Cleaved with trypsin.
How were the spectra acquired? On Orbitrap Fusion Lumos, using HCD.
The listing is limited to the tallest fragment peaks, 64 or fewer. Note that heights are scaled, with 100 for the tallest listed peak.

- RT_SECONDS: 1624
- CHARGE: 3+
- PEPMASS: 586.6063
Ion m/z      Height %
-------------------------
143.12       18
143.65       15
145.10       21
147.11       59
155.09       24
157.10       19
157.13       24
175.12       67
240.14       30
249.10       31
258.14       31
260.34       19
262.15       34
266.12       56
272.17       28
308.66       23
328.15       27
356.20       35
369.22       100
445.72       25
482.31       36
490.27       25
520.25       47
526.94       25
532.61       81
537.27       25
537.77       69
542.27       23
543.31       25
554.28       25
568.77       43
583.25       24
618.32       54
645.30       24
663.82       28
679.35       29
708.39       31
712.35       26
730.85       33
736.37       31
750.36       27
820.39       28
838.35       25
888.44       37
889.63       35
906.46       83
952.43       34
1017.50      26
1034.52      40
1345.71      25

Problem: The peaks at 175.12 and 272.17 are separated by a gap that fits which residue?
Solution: The step is 97.05; proline (P) has residue mass 97.05 and matches it.

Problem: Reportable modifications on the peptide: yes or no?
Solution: Yes. To report: oxidation on M8 and phosphorylation on S9.

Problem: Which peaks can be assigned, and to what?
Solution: [(175.12, "y1"), (272.17, "y2"), (369.22, "y3"), (482.31, "y4"), (356.20, "b3"), (679.35, "b6"), (736.37, "b7"), (952.43, "b9-98")]

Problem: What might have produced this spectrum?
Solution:
1. AQRPPEGM[+15.9949]S[+79.9663]PELPPR 99%